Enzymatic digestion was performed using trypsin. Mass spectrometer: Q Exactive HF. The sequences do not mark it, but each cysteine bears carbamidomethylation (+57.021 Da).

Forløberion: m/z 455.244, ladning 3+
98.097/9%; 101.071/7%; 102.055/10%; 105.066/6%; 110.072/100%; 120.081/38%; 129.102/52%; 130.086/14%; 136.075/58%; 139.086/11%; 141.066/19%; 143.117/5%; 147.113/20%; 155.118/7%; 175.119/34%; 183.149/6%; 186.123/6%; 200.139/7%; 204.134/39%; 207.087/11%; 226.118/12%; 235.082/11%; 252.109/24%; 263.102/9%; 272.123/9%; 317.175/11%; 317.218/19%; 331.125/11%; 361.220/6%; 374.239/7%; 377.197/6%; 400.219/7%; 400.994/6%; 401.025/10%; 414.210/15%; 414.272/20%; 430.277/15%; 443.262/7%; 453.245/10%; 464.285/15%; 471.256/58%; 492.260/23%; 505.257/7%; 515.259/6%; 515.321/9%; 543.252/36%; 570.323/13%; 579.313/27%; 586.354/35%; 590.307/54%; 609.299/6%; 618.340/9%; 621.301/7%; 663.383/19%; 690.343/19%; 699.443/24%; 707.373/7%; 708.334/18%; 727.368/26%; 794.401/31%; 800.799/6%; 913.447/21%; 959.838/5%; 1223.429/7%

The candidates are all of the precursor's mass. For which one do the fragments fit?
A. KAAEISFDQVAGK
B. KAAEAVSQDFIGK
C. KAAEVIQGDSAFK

Answer: B

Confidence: 0.99
Marked peaks: 101.071 (imm. Q); 102.055 (imm. E); 120.081 (imm. F); 129.102 (y1-H2O); 130.086 (y1-NH3); 147.113 (y1); 186.123 (y2-H2O); 200.139 (b2); 204.134 (y2); 272.123 (internal AAE); 317.218 (y3); 331.125 (internal SQD); 400.219 (b4); 443.262 (a5); 453.245 (b5-H2O); 464.285 (y4); 471.256 (b5); 570.323 (b6); 579.313 (y5); 690.343 (y6-NH3); 707.373 (y6); 794.401 (y7)
Probable second peptide in the scan: HNPTWHCVVGR, 3+, precursor 454.89. Ions: 175.119 (y1); 252.109 (b2); 430.277 (y4); 590.307 (y5); 727.368 (y6); 913.447 (y7)